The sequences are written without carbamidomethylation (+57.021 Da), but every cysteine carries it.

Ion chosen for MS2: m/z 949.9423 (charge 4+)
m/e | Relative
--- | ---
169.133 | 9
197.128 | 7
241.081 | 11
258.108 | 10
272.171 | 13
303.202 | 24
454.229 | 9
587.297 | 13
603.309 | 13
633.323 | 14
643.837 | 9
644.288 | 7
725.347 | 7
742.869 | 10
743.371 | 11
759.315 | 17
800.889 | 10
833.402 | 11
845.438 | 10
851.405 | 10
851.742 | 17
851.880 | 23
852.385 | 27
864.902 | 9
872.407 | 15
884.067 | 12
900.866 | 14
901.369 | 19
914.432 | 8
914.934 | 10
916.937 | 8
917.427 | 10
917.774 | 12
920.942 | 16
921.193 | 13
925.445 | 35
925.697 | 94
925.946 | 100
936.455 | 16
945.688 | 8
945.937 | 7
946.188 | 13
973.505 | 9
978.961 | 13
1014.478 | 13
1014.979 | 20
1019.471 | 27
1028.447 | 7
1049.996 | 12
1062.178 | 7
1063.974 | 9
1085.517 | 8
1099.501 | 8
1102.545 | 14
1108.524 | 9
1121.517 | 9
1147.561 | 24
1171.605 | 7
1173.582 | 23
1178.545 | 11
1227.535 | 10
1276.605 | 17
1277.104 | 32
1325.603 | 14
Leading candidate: (+42.01)-SEQKEDLFKPVGEAAAEVEDES(+79.97)IAEQNKANDGVK
Estimated confidence: secure, 99%
Lower-ranked matches: -
Modified residues: acetylation on the N-terminus and phosphorylation on S22; Molecular formula: C157H251N42O65P; Mass error: +1.0 ppm; Share of listed intensity explained: 74%; Neutral mass: 3795.740 Da; Stretches of unproven order: S1-E5, P10-V11, G12-A14, A15-E17, V18-S22, N27-K28, A29-D31, G32-K34
Labelled peaks: 169.13 [internal PV-CO] | 197.13 [internal PV] | 241.08 [b2-H2O+] | 258.11 [internal EQ] | 303.20 [y3+] | 454.23 [internal PVGEA] | 587.30 [y11++] | 603.31 [y6+] | 643.84 [y12++] | 644.29 [b5+] | 742.87 [y14-H3PO4++] | 743.37 [y14-H3PO4++ M+1] | 759.32 [b6+] | 800.89 [b14++] | 845.44 [y8+] | 864.90 [y16-H3PO4++] | 872.41 [b7+] | 884.07 [y25+++] | 914.43 [y17-H3PO4++] | 914.93 [y17-H3PO4++ M+1] | 925.45 [p-H3PO4++++] | 925.70 [p-H3PO4++++ M+1] | 925.95 [p-H3PO4++++ M+2] | 936.46 [b17++] | 945.69 [p-NH3++++] | 945.94 [p-NH3++++ M+1] | 946.19 [p-NH3++++ M+2] | 973.51 [y9+] | 978.96 [y18-H3PO4++] | 1014.48 [y19-H3PO4++] | 1014.98 [y19-H3PO4++ M+1] | 1019.47 [b8+] | 1050.00 [y20-H3PO4++] | 1085.52 [y10-NH3+] | 1099.50 [b20-NH3++] | 1102.55 [y10+] | 1147.56 [b9+] | 1173.58 [y11+] | 1178.55 [y23-H3PO4++] | 1227.54 [y23++] | 1276.61 [y25-H3PO4++] | 1277.10 [y25-H3PO4++ M+1] | 1325.60 [y25++]

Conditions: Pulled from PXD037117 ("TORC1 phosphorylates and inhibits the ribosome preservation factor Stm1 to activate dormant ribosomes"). Organisms in this study: Saccharomyces cerevisiae and Homo sapiens. Sample conditions: extract: phosphopeptides (Fe(III)-IMAC enrichment). Instrument of acquisition: Orbitrap Fusion Lumos.